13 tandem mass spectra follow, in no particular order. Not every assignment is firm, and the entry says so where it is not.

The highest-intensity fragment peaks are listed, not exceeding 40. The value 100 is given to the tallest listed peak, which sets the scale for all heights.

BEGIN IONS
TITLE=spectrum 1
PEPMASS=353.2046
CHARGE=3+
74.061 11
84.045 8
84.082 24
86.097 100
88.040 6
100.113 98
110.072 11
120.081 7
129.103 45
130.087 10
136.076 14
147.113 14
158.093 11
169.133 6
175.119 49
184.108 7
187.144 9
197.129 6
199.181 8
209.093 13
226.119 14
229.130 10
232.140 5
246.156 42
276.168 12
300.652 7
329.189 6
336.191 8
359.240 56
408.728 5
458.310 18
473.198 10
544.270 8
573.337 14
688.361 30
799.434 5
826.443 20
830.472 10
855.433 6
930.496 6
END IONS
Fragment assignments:
mz,ion
175.12,y1 +R
246.16,y2 +A
359.24,y3 +L
458.31,y4 +V
573.34,y5 +D
688.36,y6 +D
830.47,y7 +K[Methyl]
300.65,b5++
158.09,y1-NH3
229.13,y2-NH3
86.10,imm. L/I
88.04,imm. D
Proposed peptides:
1) LNK[Methyl]DDVLAR (80%)

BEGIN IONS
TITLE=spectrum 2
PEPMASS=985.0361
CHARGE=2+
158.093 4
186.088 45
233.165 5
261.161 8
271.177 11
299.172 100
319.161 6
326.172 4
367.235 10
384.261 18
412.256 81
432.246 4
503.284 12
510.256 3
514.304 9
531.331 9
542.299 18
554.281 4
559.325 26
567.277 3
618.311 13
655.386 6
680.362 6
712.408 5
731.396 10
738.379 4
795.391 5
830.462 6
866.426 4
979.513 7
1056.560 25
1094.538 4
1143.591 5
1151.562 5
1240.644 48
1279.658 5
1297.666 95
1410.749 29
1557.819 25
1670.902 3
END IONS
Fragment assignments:
mz,ion
319.16,y3 +GDK
432.25,y4 +L
503.28,y5 +A
618.31,y6 +D
731.40,y7 +I
830.46,y8 +V
1056.56,y10 +PE
1143.59,y11 +S
1240.64,y12 +P
1297.67,y13 +G
1410.75,y14 +I
1557.82,y15 +F
1670.90,y16 +I
186.09,b2 +[Carbamidomethyl]-AG
299.17,b3 +L
412.26,b4 +I
559.33,b5 +F
1279.66,y13-H2O
158.09,a2
271.18,a3
384.26,a4
531.33,a5
233.17,internal-IF-CO
261.16,internal-IF
326.17,internal-PEV
510.26,internal-PSPEV
554.28,internal-PEVID
Proposed peptides:
1) [Carbamidomethyl]-AGLIFIGPSPEVIDALGDK (60%)

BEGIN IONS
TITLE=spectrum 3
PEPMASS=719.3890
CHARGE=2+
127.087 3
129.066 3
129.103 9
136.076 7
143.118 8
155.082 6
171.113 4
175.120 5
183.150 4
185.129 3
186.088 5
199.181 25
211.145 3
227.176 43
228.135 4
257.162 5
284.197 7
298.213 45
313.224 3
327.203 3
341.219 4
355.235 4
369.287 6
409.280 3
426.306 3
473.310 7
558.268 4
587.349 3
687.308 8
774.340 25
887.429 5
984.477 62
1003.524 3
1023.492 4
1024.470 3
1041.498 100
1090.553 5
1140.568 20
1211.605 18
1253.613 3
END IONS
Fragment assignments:
mz,ion
175.12,y1 +R
558.27,y5
687.31,y6 +E
774.34,y7 +S
887.43,y8 +L
984.48,y9 +P
1041.50,y10 +G
1140.57,y11 +V
1211.61,y12 +A
227.18,b2 +LL
298.21,b3 +A
1023.49,y10-H2O
1024.47,y10-NH3
199.18,a2
127.09,internal-GP-CO
143.12,internal-AV-CO
155.08,internal-GP
171.11,internal-AV
183.15,internal-PL-CO
185.13,internal-LA
186.09,internal-GQ
211.15,internal-PL
228.14,internal-AVG
284.20,internal-LAV
341.22,internal-LAVG
Proposed peptides:
1) LLAVGPLSEN[Ammonia-loss]TGQR (55%)
2) LLAVGPLSENTGQ[Ammonia-loss]R (20%)

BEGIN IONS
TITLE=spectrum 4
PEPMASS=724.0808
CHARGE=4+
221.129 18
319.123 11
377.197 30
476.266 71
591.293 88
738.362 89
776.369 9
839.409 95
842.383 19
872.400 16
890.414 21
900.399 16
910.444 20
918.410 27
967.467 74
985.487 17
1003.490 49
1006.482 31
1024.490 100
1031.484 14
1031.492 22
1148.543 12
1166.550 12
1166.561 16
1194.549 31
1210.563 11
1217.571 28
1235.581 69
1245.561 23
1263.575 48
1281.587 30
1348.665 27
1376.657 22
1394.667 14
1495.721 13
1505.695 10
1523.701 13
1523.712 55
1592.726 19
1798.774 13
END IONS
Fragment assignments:
mz,ion
377.20,y3 +AMR
476.27,y4 +V
591.29,y5 +D
738.36,y6 +F
839.41,y7 +T
910.44,y8 +A
967.47,y9 +G
1024.49,y10 +G
1210.56,y11 +W
776.37,b7
890.41,b8 +N
1003.49,b9 +L
1166.56,b10 +Y
1281.59,b11 +S[Formyl]
1394.67,b12 +L
1523.71,b13 +E
842.38,b14++ +C[Carbamidomethyl]
1006.48,y10-H2O
872.40,b8-H2O
985.49,b9-H2O
1148.54,b10-H2O
1263.58,b11-H2O
1376.66,b12-H2O
1505.70,b13-H2O
1495.72,a13
Proposed peptides:
1) ETSHALHNLYS[Formyl]LEC[Carbamidomethyl]WGGATFDVAMR (90%)

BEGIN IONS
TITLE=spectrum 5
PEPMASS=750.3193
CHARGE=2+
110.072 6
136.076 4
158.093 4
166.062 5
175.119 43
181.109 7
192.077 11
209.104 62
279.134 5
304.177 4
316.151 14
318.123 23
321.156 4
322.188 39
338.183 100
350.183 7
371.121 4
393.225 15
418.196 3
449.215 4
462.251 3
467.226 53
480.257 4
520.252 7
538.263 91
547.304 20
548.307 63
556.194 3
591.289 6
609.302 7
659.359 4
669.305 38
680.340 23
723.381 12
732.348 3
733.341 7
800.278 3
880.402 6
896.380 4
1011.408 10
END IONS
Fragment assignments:
mz,ion
175.12,y1 +R
338.18,y2 +Y
467.23,y3 +E
538.26,y4 +A
669.31,y5 +M
209.10,b2 +AH
322.19,b3 +I
393.23,b4 +A
480.26,b5 +S
609.30,b6 +E
680.34,b7 +A
158.09,y1-NH3
321.16,y2-NH3
449.22,y3-H2O
520.25,y4-H2O
304.18,b3-H2O
462.25,b5-H2O
591.29,b6-H2O
181.11,a2
110.07,imm. H
136.08,imm. Y
Proposed peptides:
1) AHIASEAC[Trioxidation]MAEYR (90%)

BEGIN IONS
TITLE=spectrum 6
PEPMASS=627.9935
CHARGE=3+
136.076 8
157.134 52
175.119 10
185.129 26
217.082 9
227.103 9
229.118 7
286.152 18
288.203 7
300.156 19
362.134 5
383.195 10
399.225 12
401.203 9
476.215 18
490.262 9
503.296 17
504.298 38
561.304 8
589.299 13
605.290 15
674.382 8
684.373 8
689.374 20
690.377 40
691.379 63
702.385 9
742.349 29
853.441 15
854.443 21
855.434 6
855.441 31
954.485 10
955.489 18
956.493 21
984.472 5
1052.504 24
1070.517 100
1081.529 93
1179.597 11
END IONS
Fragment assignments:
mz,ion
490.26,y5
605.29,y6 +D
742.35,y7 +H
855.43,y8 +L
984.47,y9 +E
1081.53,y10 +P
476.22,b4
589.30,b5 +I
702.39,b6 +I
286.15,b2-H2O
684.37,b6-H2O
561.30,a5
399.23,internal-GDII
Proposed peptides:
1) [Formyl]-FKGDIIVPELHDASGQK (85%)

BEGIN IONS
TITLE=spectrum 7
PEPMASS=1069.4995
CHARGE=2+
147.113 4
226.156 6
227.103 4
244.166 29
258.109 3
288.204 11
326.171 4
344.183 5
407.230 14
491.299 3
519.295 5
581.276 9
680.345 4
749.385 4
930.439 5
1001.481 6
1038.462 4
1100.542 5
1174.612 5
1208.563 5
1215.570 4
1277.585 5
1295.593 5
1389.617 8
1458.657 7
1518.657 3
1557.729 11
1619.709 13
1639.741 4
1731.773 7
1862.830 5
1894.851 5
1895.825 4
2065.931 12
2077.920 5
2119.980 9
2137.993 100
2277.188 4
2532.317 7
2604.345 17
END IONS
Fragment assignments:
mz,ion
147.11,y1 +K
244.17,y2 +P
407.23,y3 +Y
1389.62,y11
1518.66,y12 +E
1619.71,y13 +T
1862.83,y16 +GSV
519.30,b5
749.39,b7 +TE
1731.77,b15
1894.85,b16 +Y
226.16,y2-H2O
491.30,a5
2137.99,precursor
Proposed peptides:
1) KFGSVTEC[Carbamidomethyl]D[Carbamidomethyl]VASYVMYPK (25%)
2) KFGSVTEC[Carbamidomethyl]DVASYVM[Carbamidomethyl]YPK (10%)

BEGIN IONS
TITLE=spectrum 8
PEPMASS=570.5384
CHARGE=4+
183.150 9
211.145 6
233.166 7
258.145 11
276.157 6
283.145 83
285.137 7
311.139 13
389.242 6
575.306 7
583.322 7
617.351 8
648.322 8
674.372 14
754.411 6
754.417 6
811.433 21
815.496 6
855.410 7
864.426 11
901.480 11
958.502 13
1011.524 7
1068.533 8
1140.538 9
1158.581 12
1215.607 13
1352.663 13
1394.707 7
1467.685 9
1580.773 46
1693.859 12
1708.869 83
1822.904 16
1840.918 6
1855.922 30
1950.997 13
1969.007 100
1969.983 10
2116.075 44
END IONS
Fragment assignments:
mz,ion
276.16,y2 +EK
389.24,y3 +L
575.31,y4 +E[Carbamidomethyl]
674.37,y5 +V
811.43,y6 +H
958.50,y7 +F
1855.92,y15
1969.01,y16 +L
2116.08,y17 +F
311.14,b2 +YF
258.15,y2-H2O
1951.00,y16-H2O
283.15,a2
285.14,internal-FH
Proposed peptides:
1) YFLSRPEIGEEFHVE[Carbamidomethyl]LEK (70%)

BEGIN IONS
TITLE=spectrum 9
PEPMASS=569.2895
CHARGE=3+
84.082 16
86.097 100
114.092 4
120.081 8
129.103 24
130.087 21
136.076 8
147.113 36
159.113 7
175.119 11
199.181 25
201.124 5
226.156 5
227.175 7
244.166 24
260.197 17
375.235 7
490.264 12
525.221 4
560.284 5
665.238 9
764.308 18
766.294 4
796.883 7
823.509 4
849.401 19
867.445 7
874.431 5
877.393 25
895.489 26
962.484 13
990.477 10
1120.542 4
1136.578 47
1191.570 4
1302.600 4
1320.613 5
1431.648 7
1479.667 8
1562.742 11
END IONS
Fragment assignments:
mz,ion
175.12,y1 +R
375.24,y3 +VT
490.26,y4 +D
1479.67,y13
796.88,y14++ +L
227.18,b2 +IL
199.18,a2
86.10,imm. L/I
Proposed peptides:
1) ILEESPAPLLDDVTR, carrying a potassium ion in place of a proton (+37.956 Da) at an undetermined site (40%)

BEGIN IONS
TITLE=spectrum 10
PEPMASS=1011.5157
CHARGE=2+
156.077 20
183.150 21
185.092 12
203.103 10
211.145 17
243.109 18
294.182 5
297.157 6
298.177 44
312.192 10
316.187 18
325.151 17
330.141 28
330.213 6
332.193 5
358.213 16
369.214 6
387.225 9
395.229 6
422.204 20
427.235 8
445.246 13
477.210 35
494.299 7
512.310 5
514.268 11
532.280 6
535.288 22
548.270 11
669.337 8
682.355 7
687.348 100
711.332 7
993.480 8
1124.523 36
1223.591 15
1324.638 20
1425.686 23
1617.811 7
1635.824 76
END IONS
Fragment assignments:
mz,ion
332.19,y3 +GQK
548.27,y5 +SE
711.33,y6 +Y
1124.52,y9 +ID[Carbamidomethyl]Q
1223.59,y10 +V
1324.64,y11 +T
1425.69,y12 +T
1635.82,y14 +PL
203.10,b2 +TT
316.19,b3 +L
387.23,b4 +A
1617.81,y14-H2O
185.09,b2-H2O
298.18,b3-H2O
369.21,b4-H2O
183.15,internal-PL-CO
211.15,internal-PL
294.18,internal-PLT-H2O
312.19,internal-PLT
512.31,internal-PLTTV
Proposed peptides:
1) TTLAPLTTVID[Carbamidomethyl]QYSEGQK (70%)

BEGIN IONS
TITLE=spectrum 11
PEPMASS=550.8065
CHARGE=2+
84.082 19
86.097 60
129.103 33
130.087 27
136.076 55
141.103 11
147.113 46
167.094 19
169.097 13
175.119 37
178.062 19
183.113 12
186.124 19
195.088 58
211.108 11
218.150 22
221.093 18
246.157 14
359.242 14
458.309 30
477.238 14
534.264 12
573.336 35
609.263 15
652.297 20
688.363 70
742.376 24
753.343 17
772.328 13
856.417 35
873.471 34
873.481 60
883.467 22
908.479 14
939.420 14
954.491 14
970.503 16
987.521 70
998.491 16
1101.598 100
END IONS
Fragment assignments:
mz,ion
175.12,y1 +R
246.16,y2 +A
359.24,y3 +L
458.31,y4 +V
573.34,y5 +D
688.36,y6 +D
873.48,y7 +K[Carbamidomethyl]
987.52,y8 +N
742.38,b6
970.50,y8-NH3
211.11,b2-NH3
908.48,b8-H2O
86.10,imm. L/I
Proposed peptides:
1) LNK[Carbamidomethyl]DDVLAR (75%)

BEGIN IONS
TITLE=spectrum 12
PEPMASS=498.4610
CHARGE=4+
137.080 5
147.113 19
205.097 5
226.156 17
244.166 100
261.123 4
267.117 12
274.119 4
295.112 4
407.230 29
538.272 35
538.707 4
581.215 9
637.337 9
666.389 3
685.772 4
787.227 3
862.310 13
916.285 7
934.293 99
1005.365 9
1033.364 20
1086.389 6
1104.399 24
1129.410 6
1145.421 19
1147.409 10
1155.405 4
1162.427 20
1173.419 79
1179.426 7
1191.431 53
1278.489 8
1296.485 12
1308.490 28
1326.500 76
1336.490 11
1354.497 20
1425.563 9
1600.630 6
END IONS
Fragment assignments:
mz,ion
147.11,y1 +K
244.17,y2 +P
407.23,y3 +Y
538.27,y4 +M
637.34,y5 +V
1600.63,y13
205.10,b2 +FG
934.29,b8
1033.36,b9 +V
1104.40,b10 +A
1191.43,b11 +S
1354.50,b12 +Y
226.16,y2-H2O
261.12,y4-NH3++
274.12,b3-H2O
916.29,b8-H2O
1086.39,b10-H2O
1173.42,b11-H2O
1336.49,b12-H2O
1005.37,a9
1326.50,a12
267.12,internal-MY-CO
295.11,internal-MY
Proposed peptides:
1) FGSVTEC[Carbamidomethyl]DVASYVMYPK and a calcium ion in place of two protons (+37.947 Da), position not fixed by the fragments (90%)

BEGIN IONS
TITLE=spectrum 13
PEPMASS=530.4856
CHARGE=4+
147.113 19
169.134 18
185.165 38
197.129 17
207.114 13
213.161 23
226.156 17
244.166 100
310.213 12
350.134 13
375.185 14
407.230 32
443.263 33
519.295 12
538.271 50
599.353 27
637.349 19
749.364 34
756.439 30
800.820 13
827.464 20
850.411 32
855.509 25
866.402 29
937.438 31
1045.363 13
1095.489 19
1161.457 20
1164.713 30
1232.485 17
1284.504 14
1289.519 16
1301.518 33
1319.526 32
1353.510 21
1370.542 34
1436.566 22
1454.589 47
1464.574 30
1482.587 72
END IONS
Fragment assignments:
mz,ion
147.11,y1 +K
244.17,y2 +P
407.23,y3 +Y
538.27,y4 +M
1370.54,y11
800.82,y13++ +TE
519.30,b5
1161.46,b10
1232.49,b11 +A
1319.53,b12 +S
1482.59,b13 +Y
226.16,y2-H2O
1353.51,y11-NH3
1045.36,b9-NH3
1301.52,b12-H2O
1464.57,b13-H2O
1454.59,a13
Proposed peptides:
1) KFGSVTEC[Carbamidomethyl]DVASYVMYPK and a calcium ion in place of two protons (+37.947 Da), position not fixed by the fragments (90%)

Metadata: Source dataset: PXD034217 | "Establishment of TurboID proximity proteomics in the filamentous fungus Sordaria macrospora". The biological source of the sample is Sordaria macrospora. Proteolytic enzyme: trypsin. Tandem mass spectra were obtained on Q Exactive HF. Note that fragments of known charge are reported as if singly charged.